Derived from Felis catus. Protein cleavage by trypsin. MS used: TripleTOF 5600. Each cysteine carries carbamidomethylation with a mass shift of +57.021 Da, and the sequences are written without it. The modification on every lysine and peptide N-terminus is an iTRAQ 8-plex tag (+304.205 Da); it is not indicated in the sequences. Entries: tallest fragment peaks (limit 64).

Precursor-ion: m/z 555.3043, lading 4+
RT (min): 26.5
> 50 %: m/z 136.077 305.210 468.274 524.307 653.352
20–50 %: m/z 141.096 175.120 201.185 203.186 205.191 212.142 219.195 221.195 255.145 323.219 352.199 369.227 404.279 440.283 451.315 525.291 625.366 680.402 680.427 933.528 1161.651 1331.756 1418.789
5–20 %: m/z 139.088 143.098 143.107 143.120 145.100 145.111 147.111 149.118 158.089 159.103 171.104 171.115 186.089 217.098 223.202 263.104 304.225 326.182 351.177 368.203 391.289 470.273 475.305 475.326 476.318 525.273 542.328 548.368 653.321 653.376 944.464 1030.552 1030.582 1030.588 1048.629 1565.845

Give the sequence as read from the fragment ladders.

Precursor m/z 555.3043 at 4+ works out to 2217.188 Da neutral mass.

Beginning at water plus a proton (19.018), read the y ions from the C-terminus:
y1 175.120: +156.102 = R
y3 369.227: +194.107 = tentatively P + P
y4 470.273: +101.046 = T
y6 680.402: +210.129 = a gap consistent with L/I + P
y? 1161.651: +481.249 = residues left unassigned
y? 1331.756: +170.105 = a gap consistent with A + V, or G + L/I
y? 1418.789: +87.033 = S
y? 1565.845: +147.056 = F
MH+ minus the last y ion: 652.35 = residues left unassigned

b ions read from the N-terminal end; the starting point is a proton (1.007):
b1 468.274: +467.267 = Y with the terminal +304.21
b2 525.291: +57.017 = G
b3 653.352: +128.061 = Q
b? 944.464: +291.112 = a gap consistent with Q + Y

Given the precursor mass, the b ion at 944.464 and the y ion at 1331.756 break bonds that are 57.02 apart: G
Given the precursor mass, the b ion at 944.464 and the y ion at 1161.651 break bonds that are 113.09 apart: L/I

Result: YGQFSGL<481.249><210.129>T<194.107>R, incomplete where a mass is shown. L stands for leucine or isoleucine, which have the same mass.

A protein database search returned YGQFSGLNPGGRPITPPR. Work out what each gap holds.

481.249 Da is NPGGR, whose residues add up to 481.240.
210.129 Da is PI, whose residues add up to 210.137.
194.107 Da is PP, whose residues add up to 194.106.
Calculated mass 2217.196 Da; observed 2217.188 Da.

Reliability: 0.99
Ions assigned: imm Y at 136.077; int(GL-CO) at 143.120; y1-NH3 at 158.089; int(GL) at 171.115; y1 at 175.120; int(GQ) at 186.089; y2-NH3 at 255.145; y3-NH3 at 352.199; int(PGGR) at 368.203; y3 at 369.227; a1 at 440.283; b1 at 468.274; y4 at 470.273; y10++ at 524.307; b2 at 525.291; a3 at 625.366; b3 at 653.352; y6 at 680.402; y9-NH3 at 933.528; b6 at 944.464; y10-NH3 at 1030.582; y11 at 1161.651; y13 at 1331.756; y14 at 1418.789; y15 at 1565.845